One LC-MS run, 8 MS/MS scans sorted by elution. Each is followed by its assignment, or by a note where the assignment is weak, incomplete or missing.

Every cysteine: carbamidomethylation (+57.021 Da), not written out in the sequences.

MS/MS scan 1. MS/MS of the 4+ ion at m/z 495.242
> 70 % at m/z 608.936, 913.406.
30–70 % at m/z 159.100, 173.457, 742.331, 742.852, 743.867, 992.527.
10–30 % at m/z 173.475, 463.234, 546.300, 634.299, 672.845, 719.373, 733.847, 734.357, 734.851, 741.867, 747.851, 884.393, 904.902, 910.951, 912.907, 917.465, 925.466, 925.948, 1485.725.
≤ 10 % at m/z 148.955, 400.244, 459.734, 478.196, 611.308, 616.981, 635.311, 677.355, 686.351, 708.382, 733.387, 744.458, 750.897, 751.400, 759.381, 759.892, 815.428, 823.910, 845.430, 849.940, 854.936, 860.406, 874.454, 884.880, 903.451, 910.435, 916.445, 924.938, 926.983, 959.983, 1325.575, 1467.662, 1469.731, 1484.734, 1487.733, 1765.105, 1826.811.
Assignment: unidentified

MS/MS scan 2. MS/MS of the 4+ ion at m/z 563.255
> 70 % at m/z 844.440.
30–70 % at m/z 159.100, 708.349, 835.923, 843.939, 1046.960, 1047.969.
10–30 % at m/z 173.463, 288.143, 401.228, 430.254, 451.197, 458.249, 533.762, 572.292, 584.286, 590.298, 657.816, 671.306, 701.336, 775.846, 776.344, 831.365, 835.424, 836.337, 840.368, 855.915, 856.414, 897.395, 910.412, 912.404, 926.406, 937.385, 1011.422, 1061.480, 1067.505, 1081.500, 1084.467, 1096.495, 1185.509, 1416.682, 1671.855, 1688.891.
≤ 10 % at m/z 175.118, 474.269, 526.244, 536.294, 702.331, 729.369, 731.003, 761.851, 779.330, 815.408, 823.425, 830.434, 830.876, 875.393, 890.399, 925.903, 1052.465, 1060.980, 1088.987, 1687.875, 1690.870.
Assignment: unassigned

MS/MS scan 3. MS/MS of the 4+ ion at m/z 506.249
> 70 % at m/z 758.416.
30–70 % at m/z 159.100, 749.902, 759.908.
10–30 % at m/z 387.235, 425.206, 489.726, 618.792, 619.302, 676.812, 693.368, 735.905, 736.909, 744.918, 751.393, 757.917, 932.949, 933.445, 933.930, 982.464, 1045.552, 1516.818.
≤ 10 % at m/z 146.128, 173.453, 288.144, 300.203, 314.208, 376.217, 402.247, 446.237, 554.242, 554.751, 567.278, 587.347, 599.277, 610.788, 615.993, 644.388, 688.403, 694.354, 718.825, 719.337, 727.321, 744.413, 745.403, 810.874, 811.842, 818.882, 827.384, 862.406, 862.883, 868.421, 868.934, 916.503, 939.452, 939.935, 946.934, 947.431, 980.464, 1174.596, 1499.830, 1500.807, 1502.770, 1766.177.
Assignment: unassigned

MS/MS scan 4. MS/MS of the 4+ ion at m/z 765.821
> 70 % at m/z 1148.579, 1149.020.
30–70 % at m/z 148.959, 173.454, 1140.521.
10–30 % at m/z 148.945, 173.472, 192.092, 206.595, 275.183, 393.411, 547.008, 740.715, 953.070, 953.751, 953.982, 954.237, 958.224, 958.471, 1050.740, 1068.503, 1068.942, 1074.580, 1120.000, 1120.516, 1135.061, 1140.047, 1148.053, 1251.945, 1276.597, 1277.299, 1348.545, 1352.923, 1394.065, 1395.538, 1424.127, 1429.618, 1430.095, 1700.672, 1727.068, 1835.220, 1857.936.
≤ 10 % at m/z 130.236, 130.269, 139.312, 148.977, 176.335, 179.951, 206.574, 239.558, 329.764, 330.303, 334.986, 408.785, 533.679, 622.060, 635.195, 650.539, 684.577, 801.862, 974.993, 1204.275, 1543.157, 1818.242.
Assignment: unassigned

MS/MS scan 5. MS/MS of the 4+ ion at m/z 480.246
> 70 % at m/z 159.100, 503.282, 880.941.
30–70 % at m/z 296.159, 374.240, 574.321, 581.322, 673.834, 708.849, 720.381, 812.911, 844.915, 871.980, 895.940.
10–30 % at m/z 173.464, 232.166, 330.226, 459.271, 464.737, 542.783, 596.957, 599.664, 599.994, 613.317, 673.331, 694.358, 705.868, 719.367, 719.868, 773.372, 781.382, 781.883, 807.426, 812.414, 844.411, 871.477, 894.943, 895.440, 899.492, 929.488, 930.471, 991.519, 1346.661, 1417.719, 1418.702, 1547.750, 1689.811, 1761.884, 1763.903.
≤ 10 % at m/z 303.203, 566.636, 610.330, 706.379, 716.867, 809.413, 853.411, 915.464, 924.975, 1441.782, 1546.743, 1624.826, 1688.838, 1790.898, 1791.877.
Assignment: no peptide assigned

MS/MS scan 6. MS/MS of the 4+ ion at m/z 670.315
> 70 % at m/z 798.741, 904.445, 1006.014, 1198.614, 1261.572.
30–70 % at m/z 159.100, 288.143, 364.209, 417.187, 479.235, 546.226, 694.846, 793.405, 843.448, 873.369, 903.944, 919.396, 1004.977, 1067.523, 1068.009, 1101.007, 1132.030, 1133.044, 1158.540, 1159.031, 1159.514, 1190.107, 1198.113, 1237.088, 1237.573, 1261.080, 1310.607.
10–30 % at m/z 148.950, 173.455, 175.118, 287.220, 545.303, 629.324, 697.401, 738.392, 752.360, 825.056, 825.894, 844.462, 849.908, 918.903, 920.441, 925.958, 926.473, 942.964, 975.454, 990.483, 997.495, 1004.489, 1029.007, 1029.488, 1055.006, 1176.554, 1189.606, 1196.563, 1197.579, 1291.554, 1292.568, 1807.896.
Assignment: unassigned

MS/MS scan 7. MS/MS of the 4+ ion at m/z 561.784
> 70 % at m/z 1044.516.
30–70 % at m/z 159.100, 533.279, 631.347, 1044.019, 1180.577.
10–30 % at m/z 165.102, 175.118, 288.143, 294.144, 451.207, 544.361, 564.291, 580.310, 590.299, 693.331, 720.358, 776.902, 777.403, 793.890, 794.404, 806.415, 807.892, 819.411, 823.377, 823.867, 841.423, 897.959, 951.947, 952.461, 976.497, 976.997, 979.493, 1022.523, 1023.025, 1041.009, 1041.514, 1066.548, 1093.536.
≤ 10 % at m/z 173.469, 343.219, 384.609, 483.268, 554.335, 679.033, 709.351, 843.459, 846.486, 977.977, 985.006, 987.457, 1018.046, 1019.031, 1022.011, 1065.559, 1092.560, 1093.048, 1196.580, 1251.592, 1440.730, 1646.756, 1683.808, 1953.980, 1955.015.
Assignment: no reliable match

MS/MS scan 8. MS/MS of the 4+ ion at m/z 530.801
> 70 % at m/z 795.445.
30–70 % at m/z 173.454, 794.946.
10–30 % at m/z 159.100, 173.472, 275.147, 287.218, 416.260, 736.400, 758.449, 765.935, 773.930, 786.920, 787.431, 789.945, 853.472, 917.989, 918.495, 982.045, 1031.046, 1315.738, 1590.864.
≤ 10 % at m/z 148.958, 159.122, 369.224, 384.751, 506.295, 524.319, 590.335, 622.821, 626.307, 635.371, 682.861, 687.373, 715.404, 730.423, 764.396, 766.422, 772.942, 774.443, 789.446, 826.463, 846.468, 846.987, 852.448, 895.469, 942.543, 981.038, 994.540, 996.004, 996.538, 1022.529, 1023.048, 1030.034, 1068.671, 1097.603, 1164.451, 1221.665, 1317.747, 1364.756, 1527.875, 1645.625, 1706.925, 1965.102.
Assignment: no confident match

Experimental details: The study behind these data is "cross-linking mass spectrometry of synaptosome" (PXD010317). Sample source (organism): Mus musculus. Cross-linking mass spectrometry with the MS-cleavable cross-linker DSSO was used to map protein-protein interactions and complex architecture in synaptosome and microsome fractions from mouse hippocampus and cerebellum. Each preparation was fractionated by strong cation exchange and the later, higher-charged fractions were analysed by LC-MS. Synaptosomes/microsomes isolated by sucrose-gradient centrifugation, cross-linked with 1 mM DSSO, reduced, alkylated, Lys-C/trypsin digested, SCX fractionated; C18 reversed-phase LC on Orbitrap with CID-MS2-MS3-ETD-MS2 acquisition. Recorded for this sample: run type: fraction series; strain: C57BL/6; material: hippocampus; extract: synaptosome fraction; treatment: DSSO cross-linking; fraction: SCX fraction 19. For digestion, trypsin was used. The peptide ions were fragmented by ETD; the mass spectrometer was LTQ Orbitrap Elite.